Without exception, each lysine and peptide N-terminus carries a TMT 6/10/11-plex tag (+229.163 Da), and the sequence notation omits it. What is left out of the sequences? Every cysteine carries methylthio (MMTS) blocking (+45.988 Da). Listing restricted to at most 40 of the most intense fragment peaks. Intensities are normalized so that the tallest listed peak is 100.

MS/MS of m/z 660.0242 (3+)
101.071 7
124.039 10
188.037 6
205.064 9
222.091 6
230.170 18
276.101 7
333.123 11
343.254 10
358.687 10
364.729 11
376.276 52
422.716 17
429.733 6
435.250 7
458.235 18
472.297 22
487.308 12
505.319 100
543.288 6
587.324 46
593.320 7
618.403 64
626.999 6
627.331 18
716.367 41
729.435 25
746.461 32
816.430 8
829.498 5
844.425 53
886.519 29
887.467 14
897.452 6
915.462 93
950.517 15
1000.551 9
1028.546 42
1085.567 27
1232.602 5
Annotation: 376.276 y(1), 505.319 y(2), 618.403 y(3), 746.461 y(4), 950.517 y(6), 343.254 b(1), 472.297 b(2), 587.324 b(3), 716.367 b(4), 844.425 b(5), 915.462 b(6), 1028.546 b(7), 1085.567 b(8), 1232.602 b(9), 487.308 y(2)-H2O, 729.435 y(4)-NH3, 829.498 y(5)-CH4SO, 886.519 y(6)-CH4SO, 897.452 b(6)-H2O, 816.430 a(5), 887.467 a(6), 1000.551 a(7), 205.064 int(GM(ox)), 276.101 int(M(ox)Q), 333.123 int(GM(ox)Q), 101.071 imm(Q), 230.170 tag ion
Match: IEDEQALGM(ox)QLQ(deam)K, 99%
Modifications: oxidation on M9 and deamidation on Q12
Calculated monoisotopic mass: 1977.0494 Da
Precursor mass error: +0.7 ppm
Backbone bonds with an ion: 12 of 12
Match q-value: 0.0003
Precursor neutral mass: 1977.051 Da

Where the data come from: The sample was sourced from Mus musculus. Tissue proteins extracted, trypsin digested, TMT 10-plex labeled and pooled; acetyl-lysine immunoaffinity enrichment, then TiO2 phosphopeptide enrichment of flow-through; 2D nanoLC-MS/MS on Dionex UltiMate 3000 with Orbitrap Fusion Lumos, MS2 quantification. The sample: strain: C57BL/6J; material: quadriceps muscle; extract: TiO2 phosphopeptide enrichment (acetyl-lysine flow-through); sex: male; mixed groups: young, aged, aged + Corylin, pooled reference. The proteins underwent trypsin digestion. Instrument = Orbitrap Fusion Lumos.